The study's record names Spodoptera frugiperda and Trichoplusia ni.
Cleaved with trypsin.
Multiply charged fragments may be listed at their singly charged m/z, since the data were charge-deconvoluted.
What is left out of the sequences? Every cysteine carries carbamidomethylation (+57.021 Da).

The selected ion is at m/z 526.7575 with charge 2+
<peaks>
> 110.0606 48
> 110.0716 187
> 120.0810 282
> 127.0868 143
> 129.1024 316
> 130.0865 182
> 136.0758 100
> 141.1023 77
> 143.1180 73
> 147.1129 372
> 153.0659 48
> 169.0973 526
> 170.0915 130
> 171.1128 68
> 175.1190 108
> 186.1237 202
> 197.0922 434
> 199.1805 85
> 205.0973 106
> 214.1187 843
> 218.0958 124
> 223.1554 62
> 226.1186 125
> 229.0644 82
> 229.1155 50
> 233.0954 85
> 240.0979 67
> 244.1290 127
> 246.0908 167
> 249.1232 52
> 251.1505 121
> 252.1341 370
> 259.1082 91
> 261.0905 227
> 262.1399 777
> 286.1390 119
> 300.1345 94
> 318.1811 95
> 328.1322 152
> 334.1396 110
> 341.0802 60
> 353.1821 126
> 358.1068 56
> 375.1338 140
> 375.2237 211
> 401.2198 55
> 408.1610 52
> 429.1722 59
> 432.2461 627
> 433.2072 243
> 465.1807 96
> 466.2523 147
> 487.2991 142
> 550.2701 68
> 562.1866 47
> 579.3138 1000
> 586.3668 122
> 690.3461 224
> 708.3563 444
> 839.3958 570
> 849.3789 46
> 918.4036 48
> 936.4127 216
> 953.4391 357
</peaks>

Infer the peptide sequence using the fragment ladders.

At charge 2+, a precursor m/z of 526.7575 gives a neutral mass of 1051.500 Da.

Starting from water plus a proton (19.018), the y series reads from the C-terminus:
y1 147.1129: +128.0951 = K
y2 262.1399: +115.0270 = D
y3 375.2237: +113.0838 = L/I
y4 432.2461: +57.0224 = G
y5 579.3138: +147.0677 = F
y6 708.3563: +129.0425 = E
y7 839.3958: +131.0395 = M
y8 953.4391: +114.0433 = N
Remaining mass between the last y ion and MH+: 99.07 = V

Record: peptide VNMEFGLDK, matched; mass 1051.501 Da, calculated. The ladders do not distinguish L from I.

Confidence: 0.99
Peak assignments:
  120.08 imm(F)
  129.10 y1-H2O
  130.09 y1-NH3
  143.12 GL-CO internal
  147.11 y1
  171.11 GL internal
  186.12 a2
  197.09 b2-NH3
  205.10 FG internal
  214.12 b2
  218.10 NM-CO internal
  233.10 ME-CO internal
  244.13 y2-H2O
  246.09 NM internal
  261.09 ME internal
  262.14 y2
  286.14 GLD internal
  318.18 FGL internal
  328.13 b3-NH3
  334.14 EFG internal
  375.13 NME internal
  375.22 y3
  408.16 MEF internal
  432.25 y4
  433.21 FGLD internal
  465.18 MEFG internal
  579.31 y5
  690.35 y6-H2O
  708.36 y6
  839.40 y7
  936.41 y8-NH3
  953.44 y8